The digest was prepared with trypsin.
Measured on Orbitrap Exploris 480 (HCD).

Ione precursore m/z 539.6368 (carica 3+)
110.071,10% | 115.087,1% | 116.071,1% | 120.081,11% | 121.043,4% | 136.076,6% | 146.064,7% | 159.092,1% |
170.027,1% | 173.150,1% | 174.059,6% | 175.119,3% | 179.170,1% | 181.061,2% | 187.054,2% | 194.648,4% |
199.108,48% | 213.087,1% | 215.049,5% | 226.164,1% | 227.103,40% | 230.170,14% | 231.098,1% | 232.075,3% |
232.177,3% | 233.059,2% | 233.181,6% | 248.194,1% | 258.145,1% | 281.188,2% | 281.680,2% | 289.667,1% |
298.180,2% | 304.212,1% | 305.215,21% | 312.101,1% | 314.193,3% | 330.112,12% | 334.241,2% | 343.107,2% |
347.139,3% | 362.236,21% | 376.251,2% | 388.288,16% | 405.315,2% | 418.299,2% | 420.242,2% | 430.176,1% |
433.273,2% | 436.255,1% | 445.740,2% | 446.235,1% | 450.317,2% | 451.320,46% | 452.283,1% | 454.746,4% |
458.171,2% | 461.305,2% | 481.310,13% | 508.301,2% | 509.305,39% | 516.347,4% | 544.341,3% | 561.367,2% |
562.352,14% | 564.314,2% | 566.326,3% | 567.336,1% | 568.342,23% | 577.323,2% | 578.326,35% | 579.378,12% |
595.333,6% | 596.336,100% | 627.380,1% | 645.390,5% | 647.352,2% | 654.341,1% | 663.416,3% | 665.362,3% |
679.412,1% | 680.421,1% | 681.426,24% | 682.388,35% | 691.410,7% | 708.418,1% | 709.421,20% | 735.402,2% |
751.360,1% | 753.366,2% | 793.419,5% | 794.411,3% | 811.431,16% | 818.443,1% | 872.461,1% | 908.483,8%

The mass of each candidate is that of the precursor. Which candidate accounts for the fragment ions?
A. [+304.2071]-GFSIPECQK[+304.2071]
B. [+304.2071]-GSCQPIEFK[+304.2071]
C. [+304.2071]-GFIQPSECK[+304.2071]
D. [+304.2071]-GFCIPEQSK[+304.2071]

Answer: A, [+304.2071]-GFSIPECQK[+304.2071].

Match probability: 0.99
Interpreted peaks: y_1+ = 451.320, y_1++ = 226.164, y_2+ = 579.378, y_3+ = 682.388, y_4+ = 811.431, y_5+ = 908.483, y_5++ = 454.746, b_1+ = 362.236, b_2+ = 509.305, b_3+ = 596.336, b_4+ = 709.421, y_2-H2O+ = 561.367, y_2-NH3+ = 562.352, y_2-NH3++ = 281.680, y_3-NH3+ = 665.362, y_4-H2O+ = 793.419, y_4-NH3+ = 794.411, y_5-H2O++ = 445.740, y_5-NH3++ = 446.235, b_3-H2O+ = 578.326, b_4-H2O+ = 691.410, a_1+ = 334.241, a_2+ = 481.310, a_3+ = 568.342, a_4+ = 681.426, int. PE-CO = 199.108, int. EC-H2O = 215.049, int. PE = 227.103, int. CQ = 232.075, int. EC = 233.059, int. PEC-H2O = 312.101, int. PEC = 330.112, int. PECQ = 458.171, immonium F = 120.081, whole tag = 305.215